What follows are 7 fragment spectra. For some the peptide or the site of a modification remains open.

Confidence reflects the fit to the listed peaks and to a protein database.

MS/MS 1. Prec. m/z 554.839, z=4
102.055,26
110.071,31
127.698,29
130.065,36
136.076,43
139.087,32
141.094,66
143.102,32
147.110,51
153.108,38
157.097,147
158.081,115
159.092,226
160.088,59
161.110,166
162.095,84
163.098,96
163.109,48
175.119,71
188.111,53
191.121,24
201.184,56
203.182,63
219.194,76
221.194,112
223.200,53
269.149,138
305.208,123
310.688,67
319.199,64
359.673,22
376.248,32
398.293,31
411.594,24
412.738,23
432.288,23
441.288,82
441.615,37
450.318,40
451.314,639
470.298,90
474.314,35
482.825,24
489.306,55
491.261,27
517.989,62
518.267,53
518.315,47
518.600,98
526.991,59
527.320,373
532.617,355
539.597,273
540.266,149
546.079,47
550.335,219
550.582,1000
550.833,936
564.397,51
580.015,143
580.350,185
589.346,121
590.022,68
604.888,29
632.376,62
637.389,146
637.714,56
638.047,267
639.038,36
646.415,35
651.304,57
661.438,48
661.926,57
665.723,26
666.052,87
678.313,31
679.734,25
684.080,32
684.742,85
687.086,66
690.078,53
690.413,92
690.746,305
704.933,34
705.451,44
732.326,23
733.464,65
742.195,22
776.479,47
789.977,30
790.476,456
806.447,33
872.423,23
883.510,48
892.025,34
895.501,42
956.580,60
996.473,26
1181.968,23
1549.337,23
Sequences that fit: {"[iTRAQ8plex]-ARK[iTRAQ8plex]PFISGNWK[iTRAQ8plex]": 0.98}
Formula: C82[13C]21H166N27[15N]3O23
Share of listed intensity explained: 47%
Cleavages seen: 8 of 10
Protein's organism: Phaeodactylum tricornutum
Labelled peaks:
* 550.582 = parent-NH3^4
* 550.833 = parent-NH3^4 isotope
* 451.314 = y1
* 790.476 = b9^2
* 527.320 = b9^3
* 159.092 = immonium W
* 550.335 = parent-H2O^4
* 637.389 = y2
* 589.346 = b10^3
* 470.298 = b7^3
* 441.288 = b6^3
* 310.688 = y2-NH3^2
* 733.464 = b8^2
* 319.199 = y2^2
* 489.306 = b8^3
* 661.438 = b6^2
* 883.510 = b10^2
* 895.501 = y5
* 474.314 = b3-NH3^2
* 704.933 = b7^2
* 376.248 = b1
* 604.888 = b5^2
* 482.825 = b3^2

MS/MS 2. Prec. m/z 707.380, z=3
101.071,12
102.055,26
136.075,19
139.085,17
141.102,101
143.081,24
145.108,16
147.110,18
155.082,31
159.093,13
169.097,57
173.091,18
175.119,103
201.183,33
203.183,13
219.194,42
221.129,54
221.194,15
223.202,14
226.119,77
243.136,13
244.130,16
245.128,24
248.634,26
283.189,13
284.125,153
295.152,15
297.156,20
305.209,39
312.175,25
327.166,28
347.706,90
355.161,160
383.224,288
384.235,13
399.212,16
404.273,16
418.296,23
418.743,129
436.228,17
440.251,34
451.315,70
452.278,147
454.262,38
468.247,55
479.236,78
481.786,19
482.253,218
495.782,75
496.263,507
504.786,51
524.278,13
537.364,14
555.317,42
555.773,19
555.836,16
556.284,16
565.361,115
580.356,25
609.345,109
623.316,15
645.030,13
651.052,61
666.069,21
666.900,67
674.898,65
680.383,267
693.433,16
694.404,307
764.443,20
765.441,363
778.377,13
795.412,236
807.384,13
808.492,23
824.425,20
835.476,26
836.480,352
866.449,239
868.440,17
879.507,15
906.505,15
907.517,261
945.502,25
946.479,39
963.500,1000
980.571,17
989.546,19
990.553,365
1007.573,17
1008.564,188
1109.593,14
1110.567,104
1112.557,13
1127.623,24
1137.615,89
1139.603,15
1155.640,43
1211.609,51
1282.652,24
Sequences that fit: {"[iTRAQ8plex]-FLEAAATFPADALPSHR selected as M+2": 0.99}
Formula: C90[13C]7H148N25[15N]O27
Share of listed intensity explained: 76%
Cleavages seen: 16 of 16
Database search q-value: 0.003
Protein's organism: Phaeodactylum tricornutum
Labelled peaks:
* 963.500 = y9
* 496.263 = y4
* 990.553 = b7-H2O
* 765.441 = b4
* 836.480 = b5
* 694.404 = b3
* 680.383 = y6
* 907.517 = b6
* 866.449 = y8
* 795.412 = y7
* 482.253 = y9^2
* 1008.564 = b7
* 355.161 = PADA internal
* 284.125 = PAD internal
* 452.278 = b1
* 565.361 = b2
* 609.345 = y5
* 1110.567 = y10
* 175.119 = y1
* 141.102 = PA-CO internal
* 1137.615 = b8-H2O
* 479.236 = y4-NH3
* 226.119 = AAT-H2O internal
* 169.097 = PA internal
* 468.247 = PADAL internal
* 1211.609 = y11
* 1155.640 = b8
* 946.479 = y9-NH3
* 155.082 = AT-H2O internal
* 102.055 = immonium E
* 248.634 = y4^2
* 312.175 = y2
* 945.502 = y9-H2O
* 143.081 = AA internal
* 245.128 = FP internal
* 1282.652 = y12
* 173.091 = AT internal
* 980.571 = a7
* 399.212 = y3
* 244.130 = AAT internal
* 295.152 = y2-NH3
* 537.364 = a2
* 778.377 = y7-NH3

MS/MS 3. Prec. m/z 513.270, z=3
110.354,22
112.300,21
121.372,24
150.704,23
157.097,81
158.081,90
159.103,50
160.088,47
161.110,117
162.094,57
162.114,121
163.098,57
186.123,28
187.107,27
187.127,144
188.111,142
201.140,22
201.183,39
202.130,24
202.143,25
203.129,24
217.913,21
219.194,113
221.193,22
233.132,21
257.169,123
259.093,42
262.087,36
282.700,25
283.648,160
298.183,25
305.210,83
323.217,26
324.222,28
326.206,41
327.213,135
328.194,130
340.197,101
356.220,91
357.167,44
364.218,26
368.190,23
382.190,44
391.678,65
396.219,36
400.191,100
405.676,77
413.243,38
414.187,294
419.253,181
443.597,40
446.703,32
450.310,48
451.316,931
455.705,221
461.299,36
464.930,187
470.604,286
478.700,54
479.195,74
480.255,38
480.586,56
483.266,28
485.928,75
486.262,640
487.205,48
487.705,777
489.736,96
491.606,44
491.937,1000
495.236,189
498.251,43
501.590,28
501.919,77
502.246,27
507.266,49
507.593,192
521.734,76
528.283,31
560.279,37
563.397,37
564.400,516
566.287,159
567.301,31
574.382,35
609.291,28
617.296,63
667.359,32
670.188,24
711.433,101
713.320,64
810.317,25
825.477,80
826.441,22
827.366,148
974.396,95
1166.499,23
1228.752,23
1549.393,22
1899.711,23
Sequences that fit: {"[iTRAQ8plex]-NMM[Dioxidation]NM[Oxidation]LK[iTRAQ8plex]": 0.50, "[iTRAQ8plex]-NM[Dioxidation]MNM[Oxidation]LK[iTRAQ8plex]": 0.40}
Protein's organism: Phaeodactylum tricornutum
Labelled peaks for the first candidate:
* 491.937 = parent-CH4SO^3
* 451.316 = y1
* 564.400 = y2
* 507.593 = parent-NH3^3
* 419.253 = b1
* 827.366 = b4
* 711.433 = y3
* 974.396 = b5
* 356.220 = y3^2
* 305.210 = tag ion
* 825.477 = y4
* 713.320 = b3
* 507.266 = parent-H2O^3
* 413.243 = y4^2
* 560.279 = y6^2
* 324.222 = y3-CH4SO^2
* 282.700 = y2^2

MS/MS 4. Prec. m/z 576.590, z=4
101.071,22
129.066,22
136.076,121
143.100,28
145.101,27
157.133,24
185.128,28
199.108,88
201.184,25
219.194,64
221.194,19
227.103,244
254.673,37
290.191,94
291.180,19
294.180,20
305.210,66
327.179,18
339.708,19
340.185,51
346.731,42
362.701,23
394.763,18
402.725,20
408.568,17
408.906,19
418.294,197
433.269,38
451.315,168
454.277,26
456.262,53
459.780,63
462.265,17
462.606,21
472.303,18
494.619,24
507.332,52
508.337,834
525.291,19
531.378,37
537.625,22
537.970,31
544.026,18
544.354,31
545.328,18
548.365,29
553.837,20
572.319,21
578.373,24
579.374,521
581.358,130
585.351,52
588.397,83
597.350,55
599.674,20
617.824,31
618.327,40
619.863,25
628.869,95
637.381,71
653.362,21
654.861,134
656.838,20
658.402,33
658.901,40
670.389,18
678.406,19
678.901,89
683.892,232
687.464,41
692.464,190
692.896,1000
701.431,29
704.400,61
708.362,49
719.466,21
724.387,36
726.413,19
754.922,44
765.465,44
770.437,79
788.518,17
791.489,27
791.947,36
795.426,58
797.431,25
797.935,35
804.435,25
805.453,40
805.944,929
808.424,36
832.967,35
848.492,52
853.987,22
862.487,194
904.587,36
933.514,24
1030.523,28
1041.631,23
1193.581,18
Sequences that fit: {"[iTRAQ8plex]-LYPLIHQSQPELAGK[iTRAQ8plex] selected as M+1": 0.99}
Formula: C92[13C]14H172N26[15N]2O28
Share of listed intensity explained: 71%
Cleavages seen: 13 of 14
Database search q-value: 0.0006
Protein's organism: Phaeodactylum tricornutum
Labelled peaks:
* 692.896 = b9^2
* 805.944 = b11^2
* 508.337 = y2
* 579.374 = y3
* 227.103 = PE internal
* 683.892 = b9-H2O^2
* 418.294 = b1
* 862.487 = b12^2
* 692.464 = y4
* 451.315 = y1
* 581.358 = b2
* 136.076 = immonium Y
* 628.869 = b8^2
* 290.191 = y3^2
* 199.108 = PE-CO internal
* 305.210 = tag ion
* 459.780 = y6^2
* 585.351 = b7^2
* 340.185 = PEL internal
* 346.731 = y4^2
* 254.673 = y2^2
* 904.587 = b5
* 797.935 = b11-NH3^2 isotope
* 185.128 = LA internal
* 791.489 = b4
* 619.863 = b8-H2O^2
* 797.431 = b11-NH3^2
* 157.133 = LA-CO internal
* 1041.631 = b6
* 101.071 = immonium Q
* 129.066 = AG internal
* 678.406 = b3

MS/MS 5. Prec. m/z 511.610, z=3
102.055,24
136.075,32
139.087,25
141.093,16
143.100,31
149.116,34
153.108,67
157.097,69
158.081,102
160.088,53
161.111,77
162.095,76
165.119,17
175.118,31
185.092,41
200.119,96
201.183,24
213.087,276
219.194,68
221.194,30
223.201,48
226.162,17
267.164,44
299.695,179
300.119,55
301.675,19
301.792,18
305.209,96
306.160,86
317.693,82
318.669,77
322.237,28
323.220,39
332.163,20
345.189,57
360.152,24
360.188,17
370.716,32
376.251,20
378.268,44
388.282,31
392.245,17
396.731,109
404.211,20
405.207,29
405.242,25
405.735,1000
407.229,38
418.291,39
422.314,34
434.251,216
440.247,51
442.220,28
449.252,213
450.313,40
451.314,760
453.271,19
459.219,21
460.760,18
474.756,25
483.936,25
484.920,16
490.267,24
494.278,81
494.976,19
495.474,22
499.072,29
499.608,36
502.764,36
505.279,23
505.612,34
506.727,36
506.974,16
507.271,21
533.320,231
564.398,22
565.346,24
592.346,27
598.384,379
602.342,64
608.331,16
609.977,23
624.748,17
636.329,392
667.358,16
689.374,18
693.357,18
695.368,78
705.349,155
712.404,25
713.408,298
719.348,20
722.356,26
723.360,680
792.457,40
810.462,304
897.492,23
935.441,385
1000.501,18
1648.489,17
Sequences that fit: {"[iTRAQ8plex]-EVCSPDFK[iTRAQ8plex]": 0.99}
Formula: C54[13C]14H109N15[15N]2O20S
Share of listed intensity explained: 71%
Cleavages seen: 7 of 7
Protein's organism: Phaeodactylum tricornutum
Labelled peaks:
* 405.735 = y4^2
* 451.314 = y1
* 723.360 = b4
* 636.329 = b3
* 935.441 = b6
* 598.384 = y2
* 810.462 = y4
* 713.408 = y3
* 213.087 = PD internal
* 533.320 = b2
* 434.251 = b1
* 449.252 = y5^2
* 299.695 = y2^2
* 705.349 = b4-H2O
* 396.731 = y4-H2O^2
* 305.209 = tag ion
* 695.368 = a4
* 157.097 = SP-CO internal
* 300.119 = SPD internal
* 440.247 = y5-H2O^2
* 185.092 = SP internal
* 792.457 = y4-H2O
* 360.152 = PDF internal
* 102.055 = immonium E
* 897.492 = y5
* 1000.501 = y6
* 226.162 = y1^2
* 608.331 = a3

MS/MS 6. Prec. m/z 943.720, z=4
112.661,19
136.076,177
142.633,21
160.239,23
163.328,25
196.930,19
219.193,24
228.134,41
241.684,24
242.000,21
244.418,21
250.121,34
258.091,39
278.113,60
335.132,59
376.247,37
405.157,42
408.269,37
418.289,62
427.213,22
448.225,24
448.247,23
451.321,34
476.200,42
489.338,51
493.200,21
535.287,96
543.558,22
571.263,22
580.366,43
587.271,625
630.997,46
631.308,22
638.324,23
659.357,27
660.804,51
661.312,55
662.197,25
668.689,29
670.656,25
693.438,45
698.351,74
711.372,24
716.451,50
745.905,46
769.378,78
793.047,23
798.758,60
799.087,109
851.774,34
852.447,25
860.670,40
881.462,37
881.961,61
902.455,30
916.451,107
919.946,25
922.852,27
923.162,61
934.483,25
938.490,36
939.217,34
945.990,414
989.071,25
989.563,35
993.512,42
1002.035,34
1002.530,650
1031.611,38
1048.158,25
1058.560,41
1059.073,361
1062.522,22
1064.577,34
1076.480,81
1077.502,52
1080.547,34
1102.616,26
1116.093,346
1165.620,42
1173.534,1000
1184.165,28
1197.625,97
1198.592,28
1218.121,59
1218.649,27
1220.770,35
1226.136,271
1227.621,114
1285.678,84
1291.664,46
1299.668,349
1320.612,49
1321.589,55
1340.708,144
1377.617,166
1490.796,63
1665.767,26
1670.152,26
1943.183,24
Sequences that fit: {"[iTRAQ8plex]-AIGGLVTDGSVRDTDEIINYGFPC[Carbamidomethyl]FAYSTTAR selected as M+1": 0.99}
Formula: C159[13C]7H256N43[15N]O54S
Share of listed intensity explained: 69%
Cleavages seen: 18 of 31
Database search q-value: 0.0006
Protein's organism: Phaeodactylum tricornutum
Labelled peaks:
* 1173.534 = y10
* 1002.530 = b17^2
* 587.271 = y10^2
* 945.990 = b16^2
* 1059.073 = b18^2
* 1299.668 = b22^2
* 1116.093 = b19^2
* 1226.136 = b21^2
* 136.076 = immonium Y
* 1377.617 = y12
* 916.451 = y8
* 1197.625 = b20^2
* 535.287 = y5
* 1076.480 = y9
* 769.378 = y7
* 698.351 = y6
* 881.961 = b15^2 isotope
* 278.113 = NY internal
* 335.132 = NYG internal
* 489.338 = b2
* 660.804 = y11^2
* 716.451 = b5
* 1320.612 = y11
* 993.512 = b17-H2O^2
* 405.157 = FPC[Carbamidomethyl] internal
* 228.134 = IN internal
* 258.091 = PC[Carbamidomethyl] internal
* 1031.611 = b8
* 376.247 = b1
* 881.462 = b15^2
* 939.217 = parent-NH3^4
* 448.247 = y4

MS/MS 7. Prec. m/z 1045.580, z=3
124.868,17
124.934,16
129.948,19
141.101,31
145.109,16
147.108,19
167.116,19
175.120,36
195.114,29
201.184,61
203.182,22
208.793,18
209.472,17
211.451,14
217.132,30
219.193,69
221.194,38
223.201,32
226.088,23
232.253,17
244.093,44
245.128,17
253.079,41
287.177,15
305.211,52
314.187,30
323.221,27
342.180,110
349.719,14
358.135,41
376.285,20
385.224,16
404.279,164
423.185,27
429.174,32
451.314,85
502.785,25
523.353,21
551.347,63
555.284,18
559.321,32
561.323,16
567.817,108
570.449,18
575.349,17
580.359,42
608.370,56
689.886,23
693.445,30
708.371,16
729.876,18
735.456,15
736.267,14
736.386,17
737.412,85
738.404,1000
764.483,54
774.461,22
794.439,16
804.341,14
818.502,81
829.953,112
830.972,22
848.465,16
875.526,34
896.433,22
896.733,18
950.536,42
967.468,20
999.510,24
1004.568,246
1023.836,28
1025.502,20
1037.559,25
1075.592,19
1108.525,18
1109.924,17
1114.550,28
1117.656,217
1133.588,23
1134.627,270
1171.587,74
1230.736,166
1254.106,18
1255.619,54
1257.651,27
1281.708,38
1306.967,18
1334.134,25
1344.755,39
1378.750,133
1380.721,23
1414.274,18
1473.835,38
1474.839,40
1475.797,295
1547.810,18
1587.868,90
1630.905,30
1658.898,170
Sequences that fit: {"[iTRAQ8plex]-VFGPLGEIINENAPPFPSGEALEK[iTRAQ8plex] selected as M+1": 0.99}
Formula: C130[13C]14H225N33[15N]2O42
Share of listed intensity explained: 70%
Cleavages seen: 19 of 23
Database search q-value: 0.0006
Protein's organism: Phaeodactylum tricornutum
Labelled peaks:
* 738.404 = y11^2
* 1475.797 = y11
* 1134.627 = y8
* 1004.568 = b7
* 1117.656 = b8
* 1658.898 = b13
* 1230.736 = b9
* 404.279 = b1
* 1378.750 = y10
* 342.180 = PPF internal
* 567.817 = y8^2
* 1587.868 = b12
* 451.314 = y1
* 818.502 = b5
* 551.347 = b2
* 608.370 = b3
* 764.483 = y4
* 305.211 = tag ion
* 244.093 = NE internal
* 580.359 = y2
* 950.536 = y6
* 358.135 = NEN internal
* 1474.839 = b11 isotope
* 1281.708 = y9
* 1473.835 = b11
* 875.526 = b6
* 429.174 = NENA internal
* 217.132 = PF-CO internal
* 693.445 = y3
* 1630.905 = a13
* 195.114 = PP internal
* 689.886 = y10^2
* 523.353 = a2
* 376.285 = a1
* 167.116 = PP-CO internal
* 245.128 = PF internal

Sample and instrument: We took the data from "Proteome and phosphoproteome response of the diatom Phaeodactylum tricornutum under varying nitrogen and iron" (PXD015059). Sample organism: Phaeodactylum tricornutum. Protein digestion was performed with trypsin. Instrument = LTQ Orbitrap Velos.